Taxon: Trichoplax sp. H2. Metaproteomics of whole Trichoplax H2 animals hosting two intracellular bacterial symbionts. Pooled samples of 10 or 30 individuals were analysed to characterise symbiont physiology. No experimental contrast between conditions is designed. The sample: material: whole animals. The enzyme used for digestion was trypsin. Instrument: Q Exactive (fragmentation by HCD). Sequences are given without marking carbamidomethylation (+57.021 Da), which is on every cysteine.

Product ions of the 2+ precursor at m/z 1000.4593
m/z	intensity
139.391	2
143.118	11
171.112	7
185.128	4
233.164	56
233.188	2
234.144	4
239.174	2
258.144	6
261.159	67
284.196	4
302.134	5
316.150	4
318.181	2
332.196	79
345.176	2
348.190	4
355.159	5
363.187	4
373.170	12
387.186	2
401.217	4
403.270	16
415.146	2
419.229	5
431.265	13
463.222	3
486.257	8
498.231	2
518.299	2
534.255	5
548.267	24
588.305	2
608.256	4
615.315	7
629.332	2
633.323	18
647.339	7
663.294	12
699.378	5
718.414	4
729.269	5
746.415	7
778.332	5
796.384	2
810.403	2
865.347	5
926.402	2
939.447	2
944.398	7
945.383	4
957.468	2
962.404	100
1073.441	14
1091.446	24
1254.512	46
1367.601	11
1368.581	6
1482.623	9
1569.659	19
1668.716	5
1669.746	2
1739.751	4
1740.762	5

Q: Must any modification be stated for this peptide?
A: None to report.

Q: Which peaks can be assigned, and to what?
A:
962.40  y9+
332.20  b3+
261.16  b2+
233.16  a2+
1254.51  y11+
1091.45  y10+
548.27  y5+
1569.66  y14+
633.32  b6+
403.27  a4+
1073.44  y10-H2O+
431.27  b4+
663.29  y6+
373.17  int(AVSD)
143.12  int(AV-CO)
1367.60  y12+
1482.62  y13+
171.11  int(AV)
944.40  y9-H2O+
615.32  b6-H2O+
258.14  int(AVS)
865.35  y8+
302.13  int(VSD)
1668.72  y15+
1740.76  y16+ M+1
316.15  int(SDI)
363.19  y3+
185.13  int(IA)
234.14  y2+
945.38  y9-NH3+
284.20  int(IAV)
1739.75  y16+
345.18  y3-H2O+
415.15  int(PSDD)
518.30  b5+

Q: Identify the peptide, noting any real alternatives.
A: FIAVSDIYEPSDDGQESK
Conf.: 99%

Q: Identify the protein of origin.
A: Rab GDP dissociation inhibitor (TRIADDRAFT_35792, B3RUT3, Trichoplax adhaerens), residues 379 to 396.